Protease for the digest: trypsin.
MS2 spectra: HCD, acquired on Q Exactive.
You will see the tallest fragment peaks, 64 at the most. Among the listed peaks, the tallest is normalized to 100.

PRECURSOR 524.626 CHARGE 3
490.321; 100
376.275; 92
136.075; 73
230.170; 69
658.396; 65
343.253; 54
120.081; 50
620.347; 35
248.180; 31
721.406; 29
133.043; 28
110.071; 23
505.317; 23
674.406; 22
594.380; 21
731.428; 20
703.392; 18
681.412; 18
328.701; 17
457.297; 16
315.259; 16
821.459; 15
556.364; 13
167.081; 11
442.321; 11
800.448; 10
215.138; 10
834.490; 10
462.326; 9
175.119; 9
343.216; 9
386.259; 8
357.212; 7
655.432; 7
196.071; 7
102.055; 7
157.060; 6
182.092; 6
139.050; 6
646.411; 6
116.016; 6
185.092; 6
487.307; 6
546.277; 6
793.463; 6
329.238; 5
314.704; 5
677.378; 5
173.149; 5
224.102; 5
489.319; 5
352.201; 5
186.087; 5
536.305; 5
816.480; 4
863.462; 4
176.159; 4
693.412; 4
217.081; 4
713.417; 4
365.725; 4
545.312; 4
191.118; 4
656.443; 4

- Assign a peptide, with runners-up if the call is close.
  (tmt)-LFPSGC(cam)SAFK(tmt), very high

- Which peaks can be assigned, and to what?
  b2 = 490.321, y1 = 376.275, cleaved tag = 230.170, b1 = 343.253, imm F = 120.081, imm C(cam) = 133.043, b4 = 674.406, y3 = 594.380, b5 = 731.428, y4 = 681.412, a1 = 315.259, a2 = 462.326, a4 = 646.411, b5-H2O = 713.417

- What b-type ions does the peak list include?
  b1, b2, b4 and b5.

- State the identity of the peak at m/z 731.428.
  Ion b5 is the peak at m/z 731.428: the first 5 residues (LFPSG), charge 1+.

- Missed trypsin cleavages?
  It has none.